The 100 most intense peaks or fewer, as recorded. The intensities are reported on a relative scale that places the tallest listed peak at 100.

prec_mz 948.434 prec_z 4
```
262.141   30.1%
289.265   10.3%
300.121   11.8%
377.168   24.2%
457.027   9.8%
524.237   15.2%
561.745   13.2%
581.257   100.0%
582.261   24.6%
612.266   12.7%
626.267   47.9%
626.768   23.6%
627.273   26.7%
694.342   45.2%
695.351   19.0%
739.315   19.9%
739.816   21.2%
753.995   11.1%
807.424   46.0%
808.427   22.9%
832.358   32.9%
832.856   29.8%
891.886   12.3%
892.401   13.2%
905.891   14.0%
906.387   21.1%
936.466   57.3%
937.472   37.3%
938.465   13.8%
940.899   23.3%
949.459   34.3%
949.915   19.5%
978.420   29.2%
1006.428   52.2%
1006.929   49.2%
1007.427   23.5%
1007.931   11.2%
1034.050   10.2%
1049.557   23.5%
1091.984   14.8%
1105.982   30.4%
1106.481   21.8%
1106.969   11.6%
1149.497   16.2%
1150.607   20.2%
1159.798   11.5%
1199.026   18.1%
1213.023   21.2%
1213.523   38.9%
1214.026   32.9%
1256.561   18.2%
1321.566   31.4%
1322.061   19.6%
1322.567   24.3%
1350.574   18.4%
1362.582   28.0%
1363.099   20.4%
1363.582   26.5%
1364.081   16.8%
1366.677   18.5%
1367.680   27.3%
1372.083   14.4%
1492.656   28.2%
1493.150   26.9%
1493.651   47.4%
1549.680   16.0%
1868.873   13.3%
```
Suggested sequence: RRN(deam)DSYAEEEPEWFSGGPTSQSETIELIGFDDK (prob. 90%)
Modifications: deamidation on N3
Formula: C164H240N42O62
Intensity explained: 68%
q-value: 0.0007
Observed mass: 3789.707 Da
Labelled peaks: 581.257 (y5); 936.466 (y8); 1006.428 (b17 2+); 1006.929 (b17 2+ iso1); 626.267 (b10 2+); 1493.651 (b26 2+ iso2); 807.424 (y7); 694.342 (y6); 1213.523 (b21 2+ iso1); 937.472 (y8 iso1); 1214.026 (b21 2+ iso2); 832.358 (b13 2+); 262.141 (y2); 832.856 (b13 2+ iso1); 1492.656 (b26 2+); 1362.582 (b24-H2O 2+); 1367.680 (y12 iso1); 1493.150 (b26 2+ iso1); 627.273 (b10 2+ iso2); 582.261 (y5 iso1); 377.168 (y3); 626.768 (b10 2+ iso1); 1049.557 (y9); 1007.427 (b17 2+ iso2); 940.899 (b15-NH3 2+); 808.427 (y7 iso1); 1213.023 (b21 2+); 739.816 (b12 2+ iso1); 906.387 (b14 2+ iso1); 1150.607 (y10); 739.315 (b12 2+); 695.351 (y6 iso1); 1366.677 (y12); 524.237 (y4); 905.891 (b14 2+); 561.745 (b9 2+); 1007.931 (b17 2+ iso3)

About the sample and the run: The biological material was derived from Danio rerio. Peptides were generated by digestion with trypsin. How were the ions fragmented? By HCD.